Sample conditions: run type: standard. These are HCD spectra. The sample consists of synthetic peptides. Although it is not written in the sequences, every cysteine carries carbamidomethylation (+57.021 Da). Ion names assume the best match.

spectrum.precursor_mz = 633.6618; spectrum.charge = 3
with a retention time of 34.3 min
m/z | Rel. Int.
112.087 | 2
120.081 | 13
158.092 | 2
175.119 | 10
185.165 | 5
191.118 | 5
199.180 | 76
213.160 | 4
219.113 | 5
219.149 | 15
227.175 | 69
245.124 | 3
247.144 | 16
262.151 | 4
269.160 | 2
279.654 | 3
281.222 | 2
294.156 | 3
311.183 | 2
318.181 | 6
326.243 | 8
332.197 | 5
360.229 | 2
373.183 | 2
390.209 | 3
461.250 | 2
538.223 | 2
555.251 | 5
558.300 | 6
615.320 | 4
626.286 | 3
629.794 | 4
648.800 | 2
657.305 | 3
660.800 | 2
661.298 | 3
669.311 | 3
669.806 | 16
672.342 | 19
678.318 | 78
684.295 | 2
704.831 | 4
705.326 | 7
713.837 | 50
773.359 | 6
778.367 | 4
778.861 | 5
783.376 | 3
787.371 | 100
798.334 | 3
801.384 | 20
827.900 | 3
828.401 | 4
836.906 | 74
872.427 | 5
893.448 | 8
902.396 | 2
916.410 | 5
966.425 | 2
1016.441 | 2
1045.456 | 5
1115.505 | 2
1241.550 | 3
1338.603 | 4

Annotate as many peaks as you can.
ion	m/z
y1 +R	175.119
y2 +S	262.151
y3 +Q	390.209
y4 +A	461.250
y5 +P	558.300
y5 2+	279.654
y6 +G	615.320
y7 +G	672.342
y8 +E	801.384
y9 +D	916.410
y10 +E	1045.456
y12 2+ +GR	629.794
y13 2+ +P	678.318
y14 2+ +A	713.837
y15 2+ +F	787.371
y16 2+ +V	836.906
y17 2+ +L	893.448
b2 +LL	227.175
b3 +V	326.243
y1-NH3	158.092
y2-NH3	245.124
y3-NH3	373.183
y8-H2O	783.376
y12-NH3	1241.550
y13-NH3	1338.603
y13-H2O 2+	669.311
y13-NH3 2+	669.806
y14-H2O 2+	704.831
y14-NH3 2+	705.326
y15-H2O 2+	778.367
y15-NH3 2+	778.861
y16-H2O 2+	827.900
a2	199.180
int. LV-CO	185.165
int. FA-CO	191.118
int. LV	213.160
int. FA	219.113
int. VF-CO	219.149
int. VF	247.144
int. PGR	311.183
int. VFA	318.181
int. LVF	360.229
int. PGRED	555.251
int. PGREDE	684.295
imm(R-NH3)	112.087
imm(F)	120.081
y16-H2O 2+ M+1	828.401

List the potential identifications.
1. LLVFAPGREDEGGPAQSR 99%

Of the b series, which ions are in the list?
b2 and b3.